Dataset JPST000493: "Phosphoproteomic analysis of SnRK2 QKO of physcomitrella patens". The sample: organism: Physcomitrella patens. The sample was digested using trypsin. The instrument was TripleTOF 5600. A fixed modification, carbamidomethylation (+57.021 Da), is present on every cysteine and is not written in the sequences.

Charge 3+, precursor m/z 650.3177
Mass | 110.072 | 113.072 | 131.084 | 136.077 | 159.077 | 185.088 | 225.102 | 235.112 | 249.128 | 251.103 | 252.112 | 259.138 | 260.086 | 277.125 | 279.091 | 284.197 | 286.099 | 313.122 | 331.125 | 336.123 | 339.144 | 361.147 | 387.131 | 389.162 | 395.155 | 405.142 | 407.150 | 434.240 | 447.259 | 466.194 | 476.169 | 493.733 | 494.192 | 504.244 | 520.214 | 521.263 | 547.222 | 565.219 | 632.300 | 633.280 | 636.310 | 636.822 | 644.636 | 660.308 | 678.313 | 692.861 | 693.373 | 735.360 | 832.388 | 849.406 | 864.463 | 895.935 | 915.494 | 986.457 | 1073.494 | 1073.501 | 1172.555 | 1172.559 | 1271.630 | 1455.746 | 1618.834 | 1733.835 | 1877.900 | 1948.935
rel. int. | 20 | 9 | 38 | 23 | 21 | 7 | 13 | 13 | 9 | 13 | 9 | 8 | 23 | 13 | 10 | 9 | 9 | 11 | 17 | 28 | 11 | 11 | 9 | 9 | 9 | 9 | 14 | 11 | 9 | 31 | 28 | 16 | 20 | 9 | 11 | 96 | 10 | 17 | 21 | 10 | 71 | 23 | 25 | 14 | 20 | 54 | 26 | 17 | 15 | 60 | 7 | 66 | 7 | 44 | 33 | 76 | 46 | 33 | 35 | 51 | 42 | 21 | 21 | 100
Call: ASGDYAIVVSHNVDSGTTR
Est. probability: 99%
Chemical formula: C81H129N25O31; Precursor error: +1.4 ppm; Matched intensity: 72%; Cleavages seen: 14 of 18; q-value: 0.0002; Stretches of unproven order: V13-D14, G16-R19
Assigned peaks:
| m/z | ion |
|---|---|
| 110.07 | imm(H) |
| 131.08 | a2 |
| 136.08 | imm(Y) |
| 159.08 | b2 |
| 259.14 | y2-NH3 |
| 260.09 | int SGD |
| 284.20 | int AIV |
| 331.13 | b4 |
| 434.24 | y4 |
| 447.26 | int YAIV |
| 466.19 | a5 |
| 476.17 | b5-H2O |
| 493.73 | y9++ |
| 494.19 | b5 |
| 504.24 | y5-NH3 |
| 521.26 | y5 |
| 547.22 | b6-H2O |
| 565.22 | b6 |
| 636.31 | y12++ |
| 644.64 | p-NH3+++ |
| 660.31 | b7-H2O |
| 678.31 | b7 |
| 692.86 | y13++ |
| 735.36 | y7 |
| 832.39 | y8-NH3 |
| 849.41 | y8 |
| 895.94 | y17++ |
| 986.46 | y9 |
| 1073.49 | y10 |
| 1172.56 | y11 |
| 1271.63 | y12 |
| 1455.75 | y14 |
| 1618.83 | y15 |
| 1733.84 | y16 |
| 1877.90 | y18 |
| 1948.94 | p |